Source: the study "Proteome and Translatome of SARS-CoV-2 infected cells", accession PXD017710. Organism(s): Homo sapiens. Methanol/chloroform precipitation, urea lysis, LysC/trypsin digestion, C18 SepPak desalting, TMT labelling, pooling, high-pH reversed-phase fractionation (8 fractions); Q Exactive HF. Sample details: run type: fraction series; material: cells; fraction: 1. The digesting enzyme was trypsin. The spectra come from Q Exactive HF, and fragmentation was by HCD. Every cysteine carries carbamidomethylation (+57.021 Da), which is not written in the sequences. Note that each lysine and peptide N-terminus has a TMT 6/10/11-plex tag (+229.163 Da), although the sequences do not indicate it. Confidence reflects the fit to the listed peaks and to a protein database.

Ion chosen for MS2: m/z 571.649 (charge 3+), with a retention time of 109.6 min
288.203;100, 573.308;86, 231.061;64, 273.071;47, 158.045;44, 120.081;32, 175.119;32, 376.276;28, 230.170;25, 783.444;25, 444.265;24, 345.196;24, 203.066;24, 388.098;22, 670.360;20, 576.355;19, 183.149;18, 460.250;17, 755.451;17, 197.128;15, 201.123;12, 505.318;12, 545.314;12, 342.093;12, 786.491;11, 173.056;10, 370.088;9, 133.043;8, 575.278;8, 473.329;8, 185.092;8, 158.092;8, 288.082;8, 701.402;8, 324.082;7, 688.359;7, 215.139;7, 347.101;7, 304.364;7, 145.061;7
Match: DVEPLLEIDGDIR (confidence 99%)
Molecular formula: C72[13C]4H126N17[15N]O26 | Calculated mass: 1711.9195 Da | Matched intensity: 50% | Bond coverage: 10 of 12 | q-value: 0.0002 | From protein: Kinase D-interacting substrate of 220 kDa (KIDINS220, Q9ULH0) | Residues the ladder does not order: L6-E7, G10-D11
What each peak is:
288.203;100 <y2>, 573.308;86 <b3>, 231.061;64 <?>, 273.071;47 <?>, 158.045;44 <?>, 120.081;32 <?>, 175.119;32 <y1>, 376.276;28 <?>, 230.170;25 <intact tag>, 783.444;25 <b5>, 444.265;24 <b2>, 345.196;24 <b1>, 203.066;24 <?>, 388.098;22 <?>, 670.360;20 <b4>, 576.355;19 <?>, 183.149;18 <?>, 460.250;17 <y4>, 755.451;17 <a5>, 197.128;15 <?>, 201.123;12 <?>, 505.318;12 <?>, 545.314;12 <a3>, 342.093;12 <?>, 786.491;11 <?>, 173.056;10 <internal DG>, 370.088;9 <?>, 133.043;8 <?>, 575.278;8 <y5>, 473.329;8 <?>, 185.092;8 <?>, 158.092;8 <y1-17>, 288.082;8 <internal DGD>, 701.402;8 <?>, 324.082;7 <?>, 688.359;7 <y6>, 215.139;7 <?>, 347.101;7 <?>, 304.364;7 <?>, 145.061;7 <internal DG-28>